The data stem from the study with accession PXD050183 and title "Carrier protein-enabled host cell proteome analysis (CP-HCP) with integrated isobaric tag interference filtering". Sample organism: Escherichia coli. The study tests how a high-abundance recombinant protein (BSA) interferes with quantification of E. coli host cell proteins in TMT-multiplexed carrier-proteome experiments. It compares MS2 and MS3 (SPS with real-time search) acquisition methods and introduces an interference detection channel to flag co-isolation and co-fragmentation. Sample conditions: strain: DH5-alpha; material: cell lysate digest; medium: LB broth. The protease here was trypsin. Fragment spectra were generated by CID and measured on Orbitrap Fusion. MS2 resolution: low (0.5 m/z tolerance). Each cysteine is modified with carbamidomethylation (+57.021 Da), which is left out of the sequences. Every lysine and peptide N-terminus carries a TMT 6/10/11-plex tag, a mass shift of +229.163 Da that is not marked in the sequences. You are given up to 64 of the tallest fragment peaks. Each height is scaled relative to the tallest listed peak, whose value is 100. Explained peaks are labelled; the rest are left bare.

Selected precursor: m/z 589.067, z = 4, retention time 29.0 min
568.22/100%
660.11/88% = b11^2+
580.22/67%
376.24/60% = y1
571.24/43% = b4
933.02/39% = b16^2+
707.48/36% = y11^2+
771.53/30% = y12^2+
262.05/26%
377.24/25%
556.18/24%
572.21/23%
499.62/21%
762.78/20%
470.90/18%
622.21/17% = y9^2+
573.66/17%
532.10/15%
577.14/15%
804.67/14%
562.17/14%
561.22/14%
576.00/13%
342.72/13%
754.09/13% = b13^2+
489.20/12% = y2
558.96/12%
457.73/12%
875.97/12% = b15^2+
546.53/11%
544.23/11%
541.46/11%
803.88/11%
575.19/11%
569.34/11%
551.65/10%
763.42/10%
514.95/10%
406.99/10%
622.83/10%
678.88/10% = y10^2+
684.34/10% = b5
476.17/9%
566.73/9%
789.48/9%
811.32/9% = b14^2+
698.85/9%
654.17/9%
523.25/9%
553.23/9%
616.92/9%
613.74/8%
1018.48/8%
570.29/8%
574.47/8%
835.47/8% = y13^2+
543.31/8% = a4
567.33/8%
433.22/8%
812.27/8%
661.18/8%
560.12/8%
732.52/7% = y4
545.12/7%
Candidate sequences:
#1 AAAQLQQGLADTSDENLK plus a sodium ion in place of a proton (+21.982 Da), site not determined (fairly confident, 90%)
Protein: Ancillary SecYEG translocon subunit (yfgM, P76576); Protein positions: 107-124; Neutral mass: 2352.239 Da